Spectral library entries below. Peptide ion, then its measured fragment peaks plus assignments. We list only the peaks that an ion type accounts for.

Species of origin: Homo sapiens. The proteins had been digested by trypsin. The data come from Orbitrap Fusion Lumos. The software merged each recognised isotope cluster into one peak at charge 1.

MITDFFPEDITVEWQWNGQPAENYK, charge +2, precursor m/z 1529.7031
ion 120.081: 9 <immonium F>; ion 217.137: 19 <a2>
ion 227.103: 5 <internal PE>; ion 245.132: 9 <b2>
ion 295.144: 6 <internal FF>; ion 310.176: 6 <y2>
ion 342.131: 27 <internal PED>; ion 364.151: 20 <internal TDF>
ion 412.184: 6 <internal PAEN>; ion 424.221: 8 <y3>
ion 443.192: 5 <b4-H2O>; ion 455.217: 11 <internal PEDI>
ion 461.208: 11 <b4>; ion 489.199: 6 <internal FPED>
ion 511.221: 5 <internal TDFF>; ion 553.261: 8 <y4>
ion 556.266: 6 <internal PEDIT>; ion 575.250: 9 <internal PAENY>
ion 608.278: 8 <b5>; ion 624.295: 5 <y5>
ion 703.342: 5 <y6-H2O>; ion 704.329: 14 <y6-NH3>
ion 721.355: 100 <y6>; ion 906.434: 16 <y8>
ion 1020.473: 9 <y9>; ion 1206.555: 27 <y10>
ion 1520.684: 9 <y12>
ID confidence: 0.99